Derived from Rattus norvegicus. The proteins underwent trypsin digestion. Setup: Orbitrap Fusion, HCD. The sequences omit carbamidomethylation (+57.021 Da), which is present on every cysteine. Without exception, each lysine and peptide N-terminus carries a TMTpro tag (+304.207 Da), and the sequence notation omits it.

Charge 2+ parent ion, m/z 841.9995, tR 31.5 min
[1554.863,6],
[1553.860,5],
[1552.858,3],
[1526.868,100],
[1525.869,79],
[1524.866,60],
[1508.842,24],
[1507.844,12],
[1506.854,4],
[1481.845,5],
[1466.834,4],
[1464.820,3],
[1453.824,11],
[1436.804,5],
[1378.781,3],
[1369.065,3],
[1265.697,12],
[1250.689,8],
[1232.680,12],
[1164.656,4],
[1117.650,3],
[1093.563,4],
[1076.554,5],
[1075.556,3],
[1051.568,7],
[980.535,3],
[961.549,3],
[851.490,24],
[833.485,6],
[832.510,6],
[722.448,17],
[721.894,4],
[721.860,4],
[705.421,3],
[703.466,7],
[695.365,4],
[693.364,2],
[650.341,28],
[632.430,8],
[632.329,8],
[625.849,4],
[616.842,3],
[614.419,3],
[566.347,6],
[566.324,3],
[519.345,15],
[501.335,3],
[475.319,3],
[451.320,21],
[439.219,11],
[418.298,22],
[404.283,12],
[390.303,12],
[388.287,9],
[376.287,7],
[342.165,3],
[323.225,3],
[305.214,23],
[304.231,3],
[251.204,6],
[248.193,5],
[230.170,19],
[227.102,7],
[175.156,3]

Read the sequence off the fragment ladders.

Since the precursor at m/z 841.9995 has charge 2+, its neutral mass is 1681.984 Da.

y ions read from the C-terminal end; the starting point is water plus a proton (19.018):
y1 451.320: +432.302 = K(+304.21)
y2 566.347: +115.027 = D
y3 722.448: +156.101 = R
y4 851.490: +129.042 = E
y5 980.535: +129.045 = E
y6 1051.568: +71.033 = A
y7 1164.656: +113.088 = L/I
y8 1265.697: +101.041 = T
MH+ exceeds the last y ion by 417.29, corresponding to L/I with the terminal +304.21

Here is the b series, read from the N-terminus and starting from a proton (1.007):
b1 418.298: +417.291 = L/I with the terminal +304.21
b2 519.345: +101.047 = T
b3 632.430: +113.085 = L/I
b4 703.466: +71.036 = A
b5 832.510: +129.044 = E
b6 961.549: +129.039 = E
b7 1117.650: +156.101 = R
b8 1232.680: +115.030 = D
How far from the last b ion to MH+ minus water? 432.30 = K(+304.21)

The peptide comes out as LTIAEERDK, calculated mass 1681.986 Da. The steps do not tell L from I, so the letters chosen there are not shown by the ladders.

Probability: 99%
Fragment assignments: y1 at 451.320; y2 at 566.347; y3 at 722.448; y4 at 851.490; y5 at 980.535; y6 at 1051.568; y7 at 1164.656; y8 at 1265.697; b1 at 418.298; b2 at 519.345; b3 at 632.430; b4 at 703.466; b5 at 832.510; b6 at 961.549; b7 at 1117.650; b8 at 1232.680; b8++ at 616.842; y3-NH3 at 705.421; b2-H2O at 501.335; b3-H2O at 614.419; a1 at 390.303; parent-NH3++ at 833.485; whole tag at 305.214